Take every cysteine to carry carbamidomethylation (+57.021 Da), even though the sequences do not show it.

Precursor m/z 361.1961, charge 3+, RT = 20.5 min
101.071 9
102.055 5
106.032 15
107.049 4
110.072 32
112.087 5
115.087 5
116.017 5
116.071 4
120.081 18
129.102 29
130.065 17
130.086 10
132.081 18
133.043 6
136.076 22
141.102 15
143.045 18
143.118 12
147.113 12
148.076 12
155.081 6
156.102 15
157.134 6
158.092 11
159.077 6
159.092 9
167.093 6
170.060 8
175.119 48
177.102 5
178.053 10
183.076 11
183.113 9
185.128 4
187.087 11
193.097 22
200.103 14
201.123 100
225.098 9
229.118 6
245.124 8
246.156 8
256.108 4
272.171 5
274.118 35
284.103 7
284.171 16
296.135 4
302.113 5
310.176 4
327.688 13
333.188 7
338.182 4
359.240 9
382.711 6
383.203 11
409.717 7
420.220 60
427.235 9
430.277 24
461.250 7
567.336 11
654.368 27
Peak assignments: a2 at 201.123, y1 at 175.119, imm(H) at 110.072, y6 at 654.368, y4 at 430.277, y5^2+ at 284.171, y6^2+ at 327.688, y7-17^2+ at 383.203, y1-17 at 158.092, y5 at 567.336, y3 at 359.240, y8^2+ at 427.235, imm(Q) at 101.071, y2 at 246.156, y7-18^2+ at 382.711, b2 at 229.118, imm(R-17) at 112.087, internal SHA at 296.135
Possible sequences:
- DIAQSHAIAR [confident]
Modifications: none
Share of listed intensity explained: 40%
Backbone bonds with an ion: 7 of 9
Order taken from the database: D1-I2, A3-Q4

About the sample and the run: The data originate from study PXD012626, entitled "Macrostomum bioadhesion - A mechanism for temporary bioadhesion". Organism(s): Macrostomum lignano. Recorded for this sample: strain: DV1; material: adhesive footprints. Protease: trypsin. The fragmentation method was HCD, and the measurements were made on Q Exactive.